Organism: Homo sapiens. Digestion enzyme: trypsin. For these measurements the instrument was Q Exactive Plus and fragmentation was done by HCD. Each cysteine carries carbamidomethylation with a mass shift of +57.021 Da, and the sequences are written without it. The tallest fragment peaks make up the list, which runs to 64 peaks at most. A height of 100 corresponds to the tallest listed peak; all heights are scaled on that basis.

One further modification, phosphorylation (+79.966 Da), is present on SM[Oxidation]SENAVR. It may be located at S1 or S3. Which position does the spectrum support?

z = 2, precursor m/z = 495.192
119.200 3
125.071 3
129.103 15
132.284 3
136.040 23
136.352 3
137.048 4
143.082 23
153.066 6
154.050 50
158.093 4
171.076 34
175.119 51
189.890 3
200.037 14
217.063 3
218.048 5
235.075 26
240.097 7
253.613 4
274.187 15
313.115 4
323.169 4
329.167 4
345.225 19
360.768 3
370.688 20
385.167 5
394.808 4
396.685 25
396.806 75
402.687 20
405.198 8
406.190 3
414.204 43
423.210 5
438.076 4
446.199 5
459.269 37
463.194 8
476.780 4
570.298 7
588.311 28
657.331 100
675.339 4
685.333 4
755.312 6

S3, not S1, is consistent with b2 at 235.075 and y6 at 755.312. The modification is assigned to S3: SM[Oxidation]S[Phospho]ENAVR.

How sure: 99%
Peak labels:
| m/z | ion |
|---|---|
| 158.09 | y1-NH3 |
| 171.08 | b2-CH4SO |
| 175.12 | y1 |
| 217.06 | b2-H2O |
| 235.08 | b2 |
| 274.19 | y2 |
| 329.17 | y6-H3PO4 2+ |
| 345.23 | y3 |
| 402.69 | y7-H3PO4 2+ |
| 446.20 | precursor-H3PO4 2+ |
| 459.27 | y4 |
| 463.19 | precursor-CH4SO 2+ |
| 570.30 | y5-H2O |
| 588.31 | y5 |
| 657.33 | y6-H3PO4 |
| 755.31 | y6 |